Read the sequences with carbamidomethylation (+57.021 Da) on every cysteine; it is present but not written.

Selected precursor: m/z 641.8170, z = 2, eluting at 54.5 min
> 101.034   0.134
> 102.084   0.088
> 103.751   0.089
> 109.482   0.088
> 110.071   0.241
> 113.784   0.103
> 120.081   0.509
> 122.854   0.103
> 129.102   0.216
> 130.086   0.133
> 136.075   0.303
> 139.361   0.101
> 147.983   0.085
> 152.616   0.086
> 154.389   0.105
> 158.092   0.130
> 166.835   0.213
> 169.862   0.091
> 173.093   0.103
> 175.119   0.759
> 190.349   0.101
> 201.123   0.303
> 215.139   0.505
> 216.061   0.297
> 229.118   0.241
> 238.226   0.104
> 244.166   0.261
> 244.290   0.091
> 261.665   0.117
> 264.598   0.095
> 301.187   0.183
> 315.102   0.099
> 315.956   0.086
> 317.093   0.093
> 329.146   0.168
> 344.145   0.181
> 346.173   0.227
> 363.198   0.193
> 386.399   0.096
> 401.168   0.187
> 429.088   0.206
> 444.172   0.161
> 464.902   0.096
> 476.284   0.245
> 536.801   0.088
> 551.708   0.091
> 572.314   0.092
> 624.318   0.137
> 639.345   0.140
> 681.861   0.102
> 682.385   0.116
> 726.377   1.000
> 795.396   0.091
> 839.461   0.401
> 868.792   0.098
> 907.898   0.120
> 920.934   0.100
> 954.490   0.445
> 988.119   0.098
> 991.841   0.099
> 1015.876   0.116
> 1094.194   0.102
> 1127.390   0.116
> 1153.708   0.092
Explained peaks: 175.119 [y1+ +R]; 363.198 [y3+ +TS]; 476.284 [y4+ +I]; 639.345 [y5+ +Y]; 726.377 [y6+ +S]; 839.461 [y7+ +I]; 954.490 [y8+ +D]; 101.034 [b1+ +(+43.01)-G]; 216.061 [b2+ +D]; 329.146 [b3+ +L]; 444.172 [b4+ +D]; 158.092 [y1-NH3+]; 346.173 [y3-NH3+]; 344.145 [int(DLD)]; 136.075 [Imm-Y]
Leading candidate: (+43.01)-GDLDISYITSR
P(correct): 99%
Chemical formula: C54H87N15O21
Source protein: Cyclin-G-associated kinase (GAK, O14976)
Taxon: Homo sapiens
Measured neutral mass: 1281.619 Da
Order not fixed by the main ion series: T9-S10

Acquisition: Sampled organism(s): Homo sapiens. Conditions of this sample: clinical group: histologically normal; time: adult; material: CD4+ T cells; extract: basic reversed-phase peptide fractionation; method: basic reversed-phase fractionation, LTQ Orbitrap Velos; fraction: 06. The protease used was trypsin. Which fragmentation method? HCD.